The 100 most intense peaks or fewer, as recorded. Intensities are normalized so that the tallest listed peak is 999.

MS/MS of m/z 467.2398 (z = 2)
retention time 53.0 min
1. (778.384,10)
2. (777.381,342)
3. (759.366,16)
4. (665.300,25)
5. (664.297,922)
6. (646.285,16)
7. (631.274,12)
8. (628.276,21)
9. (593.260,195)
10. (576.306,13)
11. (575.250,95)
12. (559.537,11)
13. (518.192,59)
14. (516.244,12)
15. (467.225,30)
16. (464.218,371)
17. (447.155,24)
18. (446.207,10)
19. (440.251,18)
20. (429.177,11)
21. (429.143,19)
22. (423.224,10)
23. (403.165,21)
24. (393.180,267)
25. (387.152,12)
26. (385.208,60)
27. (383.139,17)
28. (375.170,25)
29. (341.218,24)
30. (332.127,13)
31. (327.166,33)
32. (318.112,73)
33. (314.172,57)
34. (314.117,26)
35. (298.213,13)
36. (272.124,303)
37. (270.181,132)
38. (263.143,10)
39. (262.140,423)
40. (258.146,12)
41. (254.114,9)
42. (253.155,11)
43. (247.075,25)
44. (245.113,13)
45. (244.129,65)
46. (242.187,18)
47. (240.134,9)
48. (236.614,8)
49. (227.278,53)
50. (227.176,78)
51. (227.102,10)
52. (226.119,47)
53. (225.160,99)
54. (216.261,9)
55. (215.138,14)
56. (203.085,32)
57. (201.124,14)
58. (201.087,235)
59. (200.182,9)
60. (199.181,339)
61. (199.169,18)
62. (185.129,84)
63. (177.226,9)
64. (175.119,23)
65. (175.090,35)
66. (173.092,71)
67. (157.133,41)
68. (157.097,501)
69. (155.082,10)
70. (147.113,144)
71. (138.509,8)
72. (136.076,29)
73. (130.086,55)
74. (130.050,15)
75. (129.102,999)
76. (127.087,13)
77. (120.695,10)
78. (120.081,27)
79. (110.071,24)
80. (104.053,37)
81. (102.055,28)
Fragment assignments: 147.11 -> y1, 262.14 -> y2, 393.18 -> y3, 464.22 -> y4, 593.26 -> y5, 664.30 -> y6, 777.38 -> y7, 157.10 -> b1, 270.18 -> b2, 341.22 -> b3, 130.09 -> y1-17, 244.13 -> y2-18, 245.11 -> y2-17, 375.17 -> y3-18, 446.21 -> y4-18, 575.25 -> y5-18, 646.29 -> y6-18, 759.37 -> y7-18, 129.10 -> a1, 242.19 -> a2, 157.13 -> int. IA-28, 173.09 -> int. AE-28, 175.09 -> int. AM-28, 185.13 -> int. IA, 201.09 -> int. AE, 203.09 -> int. AM, 247.08 -> int. MD, 254.11 -> int. AEA-18, 272.12 -> int. AEA, 314.12 -> int. EAM-18, 314.17 -> int. IAE, 318.11 -> int. AMD, 332.13 -> int. EAM, 385.21 -> int. IAEA, 403.17 -> int. AEAM, 447.16 -> int. EAMD, 102.06 -> imm. E, 104.05 -> imm. M, 263.14 -> y2 iso1, 665.30 -> y6 iso1, 778.38 -> y7 iso1
Putative IDs:
  [Carbamyl]-LIAEAMDK | very likely, 90%
PTMs: carbamylation on the N-terminus
Calculated monoisotopic mass: 932.4637 Da
Precursor error: +1.4 ppm
Matched intensity: 83%
Backbone bonds with an ion: 7 of 7
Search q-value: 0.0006
Order not fixed by the main ion series: none

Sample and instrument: Enzymatic digestion was performed using trypsin. Precursors were fragmented using HCD.